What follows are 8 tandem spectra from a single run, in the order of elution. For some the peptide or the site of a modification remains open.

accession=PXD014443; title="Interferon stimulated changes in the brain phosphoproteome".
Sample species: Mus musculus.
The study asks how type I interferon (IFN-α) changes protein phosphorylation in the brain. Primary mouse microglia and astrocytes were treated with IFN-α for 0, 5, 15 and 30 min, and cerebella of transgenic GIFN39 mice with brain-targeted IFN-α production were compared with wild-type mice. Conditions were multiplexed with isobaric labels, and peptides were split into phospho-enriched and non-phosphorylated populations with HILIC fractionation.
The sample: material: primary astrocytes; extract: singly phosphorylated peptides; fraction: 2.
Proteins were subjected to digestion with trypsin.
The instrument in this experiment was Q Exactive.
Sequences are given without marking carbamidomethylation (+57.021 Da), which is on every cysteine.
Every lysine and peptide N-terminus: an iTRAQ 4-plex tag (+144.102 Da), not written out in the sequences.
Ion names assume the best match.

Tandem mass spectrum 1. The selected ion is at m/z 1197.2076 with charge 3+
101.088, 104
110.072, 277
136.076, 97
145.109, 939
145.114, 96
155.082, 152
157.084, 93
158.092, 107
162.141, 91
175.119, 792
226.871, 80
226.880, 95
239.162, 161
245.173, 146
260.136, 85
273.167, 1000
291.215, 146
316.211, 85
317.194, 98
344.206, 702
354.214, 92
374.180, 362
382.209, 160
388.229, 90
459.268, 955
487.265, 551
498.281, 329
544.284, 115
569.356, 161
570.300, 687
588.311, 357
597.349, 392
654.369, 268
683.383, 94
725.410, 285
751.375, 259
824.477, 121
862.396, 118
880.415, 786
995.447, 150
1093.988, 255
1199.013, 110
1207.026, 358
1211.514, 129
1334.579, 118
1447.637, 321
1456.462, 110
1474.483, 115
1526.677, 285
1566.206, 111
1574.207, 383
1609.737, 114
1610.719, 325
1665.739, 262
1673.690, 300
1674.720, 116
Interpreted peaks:
175.119,y1 +R
317.194,y3 +AA
388.229,y4 +A
459.268,y5 +A
588.311,y6 +E
751.375,y7 +Y
880.415,y8 +E
995.447,y9 +D
1211.514,y11 +SE
1673.690,y16
1093.988,y20++
1207.026,y22++ +PE
273.167,b1 +Q
344.206,b2 +A
498.281,b4 +PG
597.349,b5 +V
654.369,b6 +G
725.410,b7 +A
824.477,b8 +V
158.092,y1-NH3
570.300,y6-H2O
862.396,y8-H2O
1447.637,y29-H3PO4++
1574.207,y32-H3PO4++
1609.737,y33-H3PO4++
245.173,a1
316.211,a2
569.356,a5
155.082,PG internal
382.209,PGVGA internal
136.076,immonium Y
145.109,whole tag
Likeliest peptide: QAPGVGAVGGAS(ph)PEREEVGAGYNSEDEYEAAAAR with an M+1 precursor (0.99)
Mods: phosphorylation on S12
Precursor neutral mass: 3588.601 Da (M+1 peak)

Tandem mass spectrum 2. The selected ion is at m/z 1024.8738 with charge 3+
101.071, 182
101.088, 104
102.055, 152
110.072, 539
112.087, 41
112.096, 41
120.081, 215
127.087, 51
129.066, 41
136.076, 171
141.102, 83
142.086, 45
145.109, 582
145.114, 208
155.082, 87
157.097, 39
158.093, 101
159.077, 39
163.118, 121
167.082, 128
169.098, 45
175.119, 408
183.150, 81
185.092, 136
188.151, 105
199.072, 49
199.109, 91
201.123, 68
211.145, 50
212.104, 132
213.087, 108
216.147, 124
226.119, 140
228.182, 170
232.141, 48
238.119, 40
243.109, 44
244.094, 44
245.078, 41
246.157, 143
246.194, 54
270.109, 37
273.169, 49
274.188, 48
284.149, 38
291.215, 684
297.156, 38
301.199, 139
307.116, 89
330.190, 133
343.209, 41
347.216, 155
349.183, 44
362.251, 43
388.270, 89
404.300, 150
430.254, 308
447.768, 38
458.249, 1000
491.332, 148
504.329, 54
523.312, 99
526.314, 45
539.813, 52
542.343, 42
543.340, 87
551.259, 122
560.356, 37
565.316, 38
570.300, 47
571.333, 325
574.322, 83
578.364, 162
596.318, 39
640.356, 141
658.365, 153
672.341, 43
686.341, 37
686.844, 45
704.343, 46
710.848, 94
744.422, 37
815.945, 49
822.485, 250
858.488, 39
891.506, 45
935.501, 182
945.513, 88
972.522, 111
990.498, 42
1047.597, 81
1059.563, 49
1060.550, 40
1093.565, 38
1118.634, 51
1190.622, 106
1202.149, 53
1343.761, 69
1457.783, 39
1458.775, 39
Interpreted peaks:
291.215,y1 +K
404.300,y2 +L
491.332,y3 +S
578.364,y4 +S
822.485,y6 +PF
216.147,b1 +A
330.190,b2 +N
458.249,b3 +Q
571.333,b4 +I
658.365,b5 +S
274.188,y1-NH3
560.356,y4-H2O
891.506,y7-H3PO4
1047.597,y9-H3PO4
1118.634,y10-H3PO4
1457.783,y13-H3PO4
640.356,b5-H2O
188.151,a1
430.254,a3
543.340,a4
297.156,PQA internal
101.071,immonium Q
120.081,immonium F
145.109,whole tag
1458.775,y13-H3PO4 isotope
Likeliest peptide: ANQISPSNSSLKNPQAGVS(ph)PFSSLK with an M+2 precursor (0.45); ANQISPSN(deam)SSLKNPQAGVS(ph)PFSSLK with an M+1 precursor (0.35); ANQISPSNSSLKN(deam)PQAGVS(ph)PFSSLK with an M+1 precursor (0.20)
A deamidated peptide is hard to tell from a heavier isotope of the unmodified one.
Precursor neutral mass: 3071.600 Da (M+2 peak)

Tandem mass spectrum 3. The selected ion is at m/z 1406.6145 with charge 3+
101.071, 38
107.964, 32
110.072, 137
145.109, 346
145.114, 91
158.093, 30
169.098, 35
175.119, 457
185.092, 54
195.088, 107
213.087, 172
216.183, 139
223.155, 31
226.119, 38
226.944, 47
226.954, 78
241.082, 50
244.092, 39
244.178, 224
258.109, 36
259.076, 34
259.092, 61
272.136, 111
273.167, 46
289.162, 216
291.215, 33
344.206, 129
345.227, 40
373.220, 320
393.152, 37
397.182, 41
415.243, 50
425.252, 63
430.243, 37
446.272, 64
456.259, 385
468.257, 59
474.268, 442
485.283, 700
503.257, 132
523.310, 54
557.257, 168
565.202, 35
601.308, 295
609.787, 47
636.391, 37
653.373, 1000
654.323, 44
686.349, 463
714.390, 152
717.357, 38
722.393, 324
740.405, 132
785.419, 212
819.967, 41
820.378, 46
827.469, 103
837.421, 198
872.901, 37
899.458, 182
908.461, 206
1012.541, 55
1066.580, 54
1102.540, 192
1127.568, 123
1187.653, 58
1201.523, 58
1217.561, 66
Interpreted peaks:
175.119,y1 +R
289.162,y2 +N
485.283,y4 +PV
653.373,y6 +PA
820.378,y7 +S(ph)
244.178,b1 +V
373.220,b2 +E
474.268,b3 +T
686.349,b5 +PD
785.419,b6 +V
899.458,b7 +N
1012.541,b8 +L
1127.568,b9 +D
158.093,y1-NH3
272.136,y2-NH3
468.257,y4-NH3
722.393,y7-H3PO4
837.421,y8-H3PO4
908.461,y9-H3PO4
1102.540,y11-H3PO4
456.259,b3-H2O
216.183,a1
345.227,a2
446.272,a3
169.098,PA internal
185.092,PD-CO internal
195.088,GH internal
213.087,PD internal
241.082,EE-H2O internal
244.092,DQ internal
258.109,QE internal
259.092,EE internal
101.071,immonium Q
110.072,immonium H
145.109,whole tag
Likeliest peptide: VETPDVNLDQEEEIQM(ox)ETDEGQGGVNGHADS(ph)PAPVNR with an M+1 precursor (0.90)
Mods: oxidation on M16 and phosphorylation on S31
Precursor neutral mass: 4216.822 Da (M+1 peak)

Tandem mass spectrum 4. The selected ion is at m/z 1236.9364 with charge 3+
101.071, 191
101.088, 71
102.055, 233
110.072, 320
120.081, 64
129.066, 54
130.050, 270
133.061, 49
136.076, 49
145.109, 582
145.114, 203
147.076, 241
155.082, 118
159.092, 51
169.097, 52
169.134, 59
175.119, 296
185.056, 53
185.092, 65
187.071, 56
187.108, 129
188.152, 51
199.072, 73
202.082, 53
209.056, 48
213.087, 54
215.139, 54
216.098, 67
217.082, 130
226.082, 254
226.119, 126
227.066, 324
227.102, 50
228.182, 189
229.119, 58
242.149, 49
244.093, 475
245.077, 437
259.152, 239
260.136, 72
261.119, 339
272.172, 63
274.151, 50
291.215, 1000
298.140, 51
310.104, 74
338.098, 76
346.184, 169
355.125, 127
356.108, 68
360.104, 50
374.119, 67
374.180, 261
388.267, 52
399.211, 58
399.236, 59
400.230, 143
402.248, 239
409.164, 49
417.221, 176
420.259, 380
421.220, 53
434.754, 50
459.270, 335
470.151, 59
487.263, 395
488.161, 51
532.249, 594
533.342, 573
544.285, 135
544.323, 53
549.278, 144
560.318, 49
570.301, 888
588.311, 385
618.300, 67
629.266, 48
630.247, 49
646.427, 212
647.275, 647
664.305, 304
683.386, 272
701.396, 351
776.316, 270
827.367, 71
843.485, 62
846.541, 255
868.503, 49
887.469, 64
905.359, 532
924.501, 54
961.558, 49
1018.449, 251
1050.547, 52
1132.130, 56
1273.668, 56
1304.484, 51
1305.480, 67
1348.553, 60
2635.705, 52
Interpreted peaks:
291.215,y1 +K
420.259,y2 +E
533.342,y3 +L
646.427,y4 +I
846.541,y6 +SL
961.558,y7 +D
259.152,b1 +N
346.184,b2 +S
417.221,b3 +A
532.249,b4 +D
647.275,b5 +D
776.316,b6 +E
905.359,b7 +E
1018.449,b8 +L
1348.553,b11 +TND
402.248,y2-H2O
1273.668,y10-H3PO4
924.501,y14-H3PO4++
399.211,b3-H2O
629.266,b5-H2O
630.247,b5-NH3
356.108,DEE-H2O internal
360.104,DDE internal
374.119,DEE internal
101.071,immonium Q
102.055,immonium E
145.109,whole tag
Likeliest peptide: NSADDEELTNDSLTLSQSKS(ph)NEDSLILEK with an M+1 precursor (0.60); NSADDEELTNDSLTLS(ph)QSKSNEDSLILEK with an M+1 precursor (0.20); NSADDEELTNDSLTLSQS(ph)KSNEDSLILEK with an M+1 precursor (0.15)
The peaks do not settle the modification site.
Precursor neutral mass: 3707.787 Da (M+1 peak)

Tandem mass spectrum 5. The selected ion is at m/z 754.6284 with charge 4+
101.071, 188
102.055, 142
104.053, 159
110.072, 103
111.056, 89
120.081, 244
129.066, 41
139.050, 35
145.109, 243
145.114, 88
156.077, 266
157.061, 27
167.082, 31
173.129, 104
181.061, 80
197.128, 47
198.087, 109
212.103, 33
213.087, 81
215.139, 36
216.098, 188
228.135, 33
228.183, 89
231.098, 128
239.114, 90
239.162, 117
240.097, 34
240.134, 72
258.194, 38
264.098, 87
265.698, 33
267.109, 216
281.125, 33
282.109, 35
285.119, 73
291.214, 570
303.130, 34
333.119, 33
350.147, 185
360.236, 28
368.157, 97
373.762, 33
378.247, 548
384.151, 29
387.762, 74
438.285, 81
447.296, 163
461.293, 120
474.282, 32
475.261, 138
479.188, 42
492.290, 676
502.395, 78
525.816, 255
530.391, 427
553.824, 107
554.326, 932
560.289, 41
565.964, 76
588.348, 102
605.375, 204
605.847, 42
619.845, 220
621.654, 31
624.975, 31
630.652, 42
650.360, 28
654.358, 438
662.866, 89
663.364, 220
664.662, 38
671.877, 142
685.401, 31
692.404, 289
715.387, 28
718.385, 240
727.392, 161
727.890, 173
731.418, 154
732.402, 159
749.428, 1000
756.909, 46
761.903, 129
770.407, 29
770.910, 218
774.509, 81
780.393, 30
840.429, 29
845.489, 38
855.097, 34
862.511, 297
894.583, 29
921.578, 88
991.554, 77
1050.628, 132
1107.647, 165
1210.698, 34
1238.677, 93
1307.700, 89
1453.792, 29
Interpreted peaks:
291.214,y1 +K
378.247,y2 +S
492.290,y3 +N
605.375,y4 +L
692.404,y5 +S
749.428,y6 +G
862.511,y7 +I
991.554,y8 +E
258.194,b1 +L
530.391,b2 +K
265.698,b2++
774.509,b4 +PF
387.762,b4++
921.578,b5 +F
461.293,b5++
1050.628,b6 +E
525.816,b6++
1107.647,b7 +G
554.326,b7++
1238.677,b8 +M
619.845,b8++
663.364,b9++ +S
1453.792,b10 +Q
727.392,b10++
770.910,b11++ +S
360.236,y2-H2O
474.282,y3-H2O
475.261,y3-NH3
588.348,y4-NH3
731.418,y6-H2O
732.402,y6-NH3
845.489,y7-NH3
1307.700,b9-H2O
654.358,b9-H2O++
718.385,b10-H2O++
761.903,b11-H2O++
502.395,a2
198.087,SQ-H2O internal
213.087,TE-H2O internal
216.098,SQ internal
228.135,LN internal
231.098,TE internal
285.119,SQS-H2O internal
303.130,SQS internal
101.071,immonium Q
102.055,immonium E
104.053,immonium M
120.081,immonium F
145.109,whole tag
727.890,b10++ isotope
Likeliest peptide: LKPFFEGMSQSSS(ph)QTEIGSLNSK with an M+1 precursor (0.40); LKPFFEGMSQSSSQT(ph)EIGSLNSK with an M+1 precursor (0.20); LKPFFEGMSQS(ph)SSQTEIGSLNSK with an M+1 precursor (0.15); LKPFFEGMSQSS(ph)SQTEIGSLNSK with an M+1 precursor (0.15)
The peaks do not settle the modification site.
Precursor neutral mass: 3014.484 Da (M+1 peak)

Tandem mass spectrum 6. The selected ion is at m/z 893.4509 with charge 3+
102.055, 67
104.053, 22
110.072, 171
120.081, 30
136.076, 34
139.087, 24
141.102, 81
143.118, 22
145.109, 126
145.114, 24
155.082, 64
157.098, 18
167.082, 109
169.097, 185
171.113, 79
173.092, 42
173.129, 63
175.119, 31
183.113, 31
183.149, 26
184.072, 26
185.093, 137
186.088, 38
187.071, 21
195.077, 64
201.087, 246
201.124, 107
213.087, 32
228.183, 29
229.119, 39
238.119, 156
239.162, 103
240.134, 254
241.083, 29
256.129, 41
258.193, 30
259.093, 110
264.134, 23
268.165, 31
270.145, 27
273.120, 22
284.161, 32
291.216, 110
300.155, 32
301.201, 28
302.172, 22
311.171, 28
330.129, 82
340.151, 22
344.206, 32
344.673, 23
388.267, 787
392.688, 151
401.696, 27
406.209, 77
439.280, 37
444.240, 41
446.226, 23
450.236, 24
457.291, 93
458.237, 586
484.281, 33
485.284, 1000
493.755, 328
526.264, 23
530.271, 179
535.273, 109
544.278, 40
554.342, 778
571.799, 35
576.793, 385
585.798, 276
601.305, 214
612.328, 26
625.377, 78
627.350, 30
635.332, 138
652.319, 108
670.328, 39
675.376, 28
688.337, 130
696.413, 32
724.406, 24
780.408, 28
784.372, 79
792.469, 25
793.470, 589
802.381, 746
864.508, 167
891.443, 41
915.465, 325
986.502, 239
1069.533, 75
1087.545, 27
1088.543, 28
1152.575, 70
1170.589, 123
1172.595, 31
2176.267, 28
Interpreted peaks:
291.216,y1 +K
388.267,y2 +P
652.319,y4 +PS(ph)
891.443,y7 +PAA
446.226,y7++
344.206,b2 +AQ
530.271,b4 +GE
601.305,b5 +A
688.337,b6 +S
802.381,b7 +N
915.465,b8 +L
986.502,b9 +A
1087.545,b10 +T
457.291,y3-H3PO4
554.342,y4-H3PO4
625.377,y5-H3PO4
696.413,y6-H3PO4
793.470,y7-H3PO4
864.508,y8-H3PO4
670.328,b6-H2O
784.372,b7-H2O
1069.533,b10-H2O
1170.589,b11-H2O
141.102,AP-CO internal
143.118,VA-CO internal
155.082,AT-H2O internal
169.097,AP internal
171.113,VA internal
173.092,AT internal
173.129,TV-CO internal
183.113,TV-H2O internal
186.088,QG internal
187.071,GE internal
201.087,EA internal
201.124,TV internal
229.119,EV internal
240.134,APA internal
241.083,EE-H2O internal
259.093,EE internal
268.165,VAP internal
273.120,ASN internal
284.161,TTV-H2O internal
300.155,VAE internal
302.172,TTV internal
311.171,APAA internal
330.129,AEE internal
102.055,immonium E
145.109,whole tag
1088.543,b10 isotope
Likeliest peptide: AQGEASNLATTVAEEVAPAAPS(ph)PK with an M+1 precursor (0.99)
Mods: phosphorylation on S22
Precursor neutral mass: 2677.331 Da (M+1 peak)

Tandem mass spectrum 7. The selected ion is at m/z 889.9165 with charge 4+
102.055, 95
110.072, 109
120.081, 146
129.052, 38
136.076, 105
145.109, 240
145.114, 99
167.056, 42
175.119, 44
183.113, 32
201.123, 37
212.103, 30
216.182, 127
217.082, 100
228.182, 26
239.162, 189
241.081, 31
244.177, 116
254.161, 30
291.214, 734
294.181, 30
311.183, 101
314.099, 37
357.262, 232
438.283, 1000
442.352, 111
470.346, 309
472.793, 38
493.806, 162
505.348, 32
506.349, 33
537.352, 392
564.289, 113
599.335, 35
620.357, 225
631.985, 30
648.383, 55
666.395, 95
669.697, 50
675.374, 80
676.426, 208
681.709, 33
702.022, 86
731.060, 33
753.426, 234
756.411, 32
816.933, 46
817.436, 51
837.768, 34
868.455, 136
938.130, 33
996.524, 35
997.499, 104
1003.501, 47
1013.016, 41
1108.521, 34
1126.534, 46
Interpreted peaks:
291.214,y1 +K
438.283,y2 +F
537.352,y3 +V
666.395,y4 +E
753.426,y5 +S
868.455,y6 +D
997.499,y7 +E
1126.534,y8 +E
244.177,b1 +V
357.262,b2 +L
470.346,b3 +L
648.383,y4-H2O
1108.521,y8-H2O
676.426,b5-H3PO4
493.806,b8-H3PO4++
216.182,a1
442.352,a3
183.113,SL-H2O internal
201.123,SL internal
217.082,SE internal
254.161,RP internal
311.183,PGR internal
102.055,immonium E
110.072,immonium H
120.081,immonium F
145.109,whole tag
Likeliest peptide: VLLHS(ph)PGRPSS(ph)PRFS(ph)SLDLEEDSEVFK (0.30); VLLHS(ph)PGRPSS(ph)PRFSS(ph)LDLEEDSEVFK (0.25); VLLHS(ph)PGRPS(ph)S(ph)PRFSSLDLEEDSEVFK (0.20); VLLHS(ph)PGRPSSPRFS(ph)S(ph)LDLEEDSEVFK (0.05)
The peaks do not settle the modification site.
Precursor neutral mass: 3555.637 Da

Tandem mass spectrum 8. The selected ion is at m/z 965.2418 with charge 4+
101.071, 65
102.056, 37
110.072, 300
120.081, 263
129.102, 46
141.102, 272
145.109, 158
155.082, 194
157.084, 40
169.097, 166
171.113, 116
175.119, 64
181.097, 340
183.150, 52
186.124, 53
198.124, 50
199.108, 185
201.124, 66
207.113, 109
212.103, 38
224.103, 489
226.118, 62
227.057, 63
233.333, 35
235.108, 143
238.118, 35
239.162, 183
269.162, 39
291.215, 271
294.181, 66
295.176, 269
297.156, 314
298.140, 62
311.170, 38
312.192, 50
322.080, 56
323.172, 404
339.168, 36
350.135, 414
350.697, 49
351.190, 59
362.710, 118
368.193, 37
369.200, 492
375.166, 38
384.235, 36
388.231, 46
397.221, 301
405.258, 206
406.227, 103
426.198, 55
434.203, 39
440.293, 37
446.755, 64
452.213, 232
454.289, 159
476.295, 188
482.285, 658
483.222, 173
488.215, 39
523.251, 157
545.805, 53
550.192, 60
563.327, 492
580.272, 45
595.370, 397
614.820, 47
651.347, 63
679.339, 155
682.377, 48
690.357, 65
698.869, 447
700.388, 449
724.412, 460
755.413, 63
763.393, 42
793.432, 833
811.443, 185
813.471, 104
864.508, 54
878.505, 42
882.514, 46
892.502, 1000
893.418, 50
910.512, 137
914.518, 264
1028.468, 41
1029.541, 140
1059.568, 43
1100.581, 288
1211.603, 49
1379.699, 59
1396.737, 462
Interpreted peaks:
291.215,y1 +K
405.258,y2 +N
476.295,y3 +A
563.327,y4 +S
700.388,y5 +H
350.697,y5++
813.471,y6 +L
914.518,y7 +T
1029.541,y8 +D
1100.581,y9 +A
614.820,y10++ +Q
1396.737,y12 +PA
698.869,y12++
755.413,y13++ +L
369.200,b2 +SH
482.285,b3 +I
595.370,b4 +L
724.412,b5 +E
362.710,b5++
811.443,b6 +S
406.227,b6++
910.512,b7 +V
388.231,y2-NH3
682.377,y5-H2O
1379.699,y12-NH3
690.357,y12-NH3++
351.190,b2-H2O
793.432,b6-H2O
397.221,b6-H2O++
892.502,b7-H2O
446.755,b7-H2O++
545.805,b9-H3PO4++
454.289,a3
882.514,a7
141.102,PA-CO internal
155.082,PG internal
169.097,PA internal
207.113,SF-CO internal
235.108,SF internal
297.156,PAQ internal
350.135,SFD internal
368.193,PAQA internal
483.222,PAQAD internal
101.071,immonium Q
102.056,immonium E
110.072,immonium H
120.081,immonium F
145.109,whole tag
Likeliest peptide: SHILESVPT(ph)LPGSVEAGVSFDLPAQADTLHSANK with an M+2 precursor (0.90)
Mods: phosphorylation on T9
Precursor neutral mass: 3856.938 Da (M+2 peak)